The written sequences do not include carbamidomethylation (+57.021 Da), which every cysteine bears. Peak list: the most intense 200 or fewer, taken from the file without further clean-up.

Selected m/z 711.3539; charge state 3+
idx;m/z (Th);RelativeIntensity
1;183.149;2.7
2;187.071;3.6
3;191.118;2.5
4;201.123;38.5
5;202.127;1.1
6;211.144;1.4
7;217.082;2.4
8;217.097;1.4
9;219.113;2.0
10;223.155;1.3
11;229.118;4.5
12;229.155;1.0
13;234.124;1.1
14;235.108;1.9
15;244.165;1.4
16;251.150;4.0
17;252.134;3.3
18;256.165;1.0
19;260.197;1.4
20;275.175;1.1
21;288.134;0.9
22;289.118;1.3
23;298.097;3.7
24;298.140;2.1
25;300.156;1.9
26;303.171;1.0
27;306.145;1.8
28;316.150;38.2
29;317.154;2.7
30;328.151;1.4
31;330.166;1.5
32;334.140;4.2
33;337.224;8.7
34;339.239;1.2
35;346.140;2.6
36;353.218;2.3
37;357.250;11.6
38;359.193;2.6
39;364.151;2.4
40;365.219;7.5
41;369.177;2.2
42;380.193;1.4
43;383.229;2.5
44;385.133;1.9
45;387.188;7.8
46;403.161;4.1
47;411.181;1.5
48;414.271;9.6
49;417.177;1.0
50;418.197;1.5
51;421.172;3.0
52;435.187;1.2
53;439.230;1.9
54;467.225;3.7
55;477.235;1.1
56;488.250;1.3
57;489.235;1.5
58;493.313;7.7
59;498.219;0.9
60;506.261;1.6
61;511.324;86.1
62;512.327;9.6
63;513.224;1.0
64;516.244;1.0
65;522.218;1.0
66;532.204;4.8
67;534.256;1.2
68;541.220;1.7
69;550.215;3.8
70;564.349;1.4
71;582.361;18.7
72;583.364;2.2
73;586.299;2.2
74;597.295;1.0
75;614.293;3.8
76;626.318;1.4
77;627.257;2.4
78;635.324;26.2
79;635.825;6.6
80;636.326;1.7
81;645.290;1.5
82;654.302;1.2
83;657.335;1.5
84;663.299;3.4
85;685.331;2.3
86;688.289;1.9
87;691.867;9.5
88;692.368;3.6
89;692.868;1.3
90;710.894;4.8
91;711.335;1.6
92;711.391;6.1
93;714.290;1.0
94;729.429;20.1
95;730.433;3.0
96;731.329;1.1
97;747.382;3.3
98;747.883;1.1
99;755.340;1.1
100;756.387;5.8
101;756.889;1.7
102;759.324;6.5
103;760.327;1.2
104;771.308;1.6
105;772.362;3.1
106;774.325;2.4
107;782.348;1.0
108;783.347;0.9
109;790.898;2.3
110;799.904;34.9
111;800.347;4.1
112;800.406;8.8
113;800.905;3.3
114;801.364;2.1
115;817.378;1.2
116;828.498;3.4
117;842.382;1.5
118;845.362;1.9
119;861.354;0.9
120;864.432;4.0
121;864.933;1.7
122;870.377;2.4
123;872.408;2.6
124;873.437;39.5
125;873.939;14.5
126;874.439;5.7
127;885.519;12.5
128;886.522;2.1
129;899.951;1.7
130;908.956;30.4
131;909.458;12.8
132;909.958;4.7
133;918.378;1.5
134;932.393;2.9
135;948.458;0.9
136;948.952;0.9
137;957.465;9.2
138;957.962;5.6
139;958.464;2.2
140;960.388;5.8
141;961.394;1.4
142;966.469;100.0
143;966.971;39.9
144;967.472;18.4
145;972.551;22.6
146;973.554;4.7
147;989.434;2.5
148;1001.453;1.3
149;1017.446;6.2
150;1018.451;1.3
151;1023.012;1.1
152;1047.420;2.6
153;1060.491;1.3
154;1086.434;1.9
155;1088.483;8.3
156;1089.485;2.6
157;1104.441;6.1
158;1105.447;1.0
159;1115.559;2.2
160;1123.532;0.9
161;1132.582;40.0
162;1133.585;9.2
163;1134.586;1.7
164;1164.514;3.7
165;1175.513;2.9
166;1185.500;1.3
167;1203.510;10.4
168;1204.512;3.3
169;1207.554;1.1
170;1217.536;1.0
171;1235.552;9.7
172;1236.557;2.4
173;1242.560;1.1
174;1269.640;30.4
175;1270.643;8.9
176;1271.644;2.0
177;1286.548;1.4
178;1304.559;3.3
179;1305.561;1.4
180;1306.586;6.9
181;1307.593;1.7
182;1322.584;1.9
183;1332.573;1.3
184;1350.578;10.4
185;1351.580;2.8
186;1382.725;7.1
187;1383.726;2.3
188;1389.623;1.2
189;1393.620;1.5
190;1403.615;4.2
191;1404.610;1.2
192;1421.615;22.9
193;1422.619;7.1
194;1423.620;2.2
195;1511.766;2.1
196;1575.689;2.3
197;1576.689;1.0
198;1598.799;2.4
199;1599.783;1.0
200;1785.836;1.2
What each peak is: 260.20: y2 +LK | 357.25: y3 +P | 414.27: y4 +G | 511.32: y5 +P | 256.17: y5++ | 582.36: y6 +A | 729.43: y7 +F | 365.22: y7++ | 828.50: y8 +V | 885.52: y9 +G | 972.55: y10 +S | 1132.58: y11 +C | 1269.64: y12 +H | 635.32: y12++ | 1382.73: y13 +L | 691.87: y13++ | 1511.77: y14 +E | 756.39: y14++ | 1598.80: y15 +S | 799.90: y15++ | 873.44: y16++ +F | 908.96: y17++ +A | 966.47: y18++ +D | 1023.01: y19++ +L | 201.12: b2 +SL | 316.15: b3 +D | 387.19: b4 +A | 534.26: b5 +F | 1304.56: b12 | 1403.62: b13 +V | 339.24: y3-H2O | 1115.56: y11-NH3 | 626.32: y12-H2O++ | 747.38: y14-H2O++ | 790.90: y15-H2O++ | 864.43: y16-H2O++ | 899.95: y17-H2O++ | 957.47: y18-H2O++ | 298.14: b3-H2O | 369.18: b4-H2O | 516.24: b5-H2O | 1286.55: b12-H2O | 359.19: a4 | 506.26: a5 | 183.15: internal PL-CO | 187.07: internal DA | 191.12: internal AF-CO | 211.14: internal PL | 217.08: internal SE | 217.10: internal FS-H2O | 219.11: internal AF | 223.16: internal LH-CO | 229.12: internal LD | 235.11: internal FS | 251.15: internal LH | 252.13: internal PGP | 288.13: internal AFS-H2O | 298.10: internal HC | 300.16: internal LDA | 306.15: internal AFS | 330.17: internal SEL | 334.14: internal DAF | 346.14: internal FSE-H2O | 364.15: internal FSE | 380.19: internal ELH | 411.18: internal LHC | 421.17: internal DAFS | 435.19: internal AFSE | 467.23: internal SELH | 477.24: internal FSEL | 202.13: b2 isotope | 317.15: b3 isotope | 512.33: y5 isotope | 583.36: y6 isotope | 635.83: y12++ isotope | 636.33: y12++ 2nd isotope | 692.37: y13++ isotope | 692.87: y13++ 2nd isotope | 730.43: y7 isotope | 747.88: y14-H2O++ isotope | 756.89: y14++ isotope | 800.41: y15++ isotope | 800.91: y15++ 2nd isotope | 864.93: y16-H2O++ isotope | 873.94: y16++ isotope | 874.44: y16++ 2nd isotope | 886.52: y9 isotope | 909.46: y17++ isotope | 909.96: y17++ 2nd isotope | 957.96: y18-H2O++ isotope | 958.46: y18-H2O++ 2nd isotope | 966.97: y18++ isotope | 967.47: y18++ 2nd isotope | 973.55: y10 isotope | 1133.59: y11 isotope | 1134.59: y11 2nd isotope | 1270.64: y12 isotope | 1271.64: y12 2nd isotope | 1305.56: b12 isotope | 1383.73: y13 isotope | 1404.61: b13 isotope
Leading candidate: SLDAFSELHCSGVFAPGPLK, probability 99%
Modifications: only the fixed ones
Formula: C96H146N24O29S
Calculated mass: 2131.0408 Da
Mass error: -0.4 ppm
Bonds covered: 18 of 19
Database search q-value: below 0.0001
Protein: Cholesterol oxidase (CTHT_0027980, G0S7F7)
Protein positions: 163-182
Taxon: Chaetomium thermophilum

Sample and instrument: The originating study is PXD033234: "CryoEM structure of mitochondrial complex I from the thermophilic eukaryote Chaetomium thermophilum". Origin (species): Thermochaetoides thermophila. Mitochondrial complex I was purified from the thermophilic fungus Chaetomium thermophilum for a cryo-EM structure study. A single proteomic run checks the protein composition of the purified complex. Conditions of this sample: material: purified mitochondrial complex I. Cleaved with trypsin. Note that the data were acquired on Orbitrap Fusion Lumos with HCD fragmentation.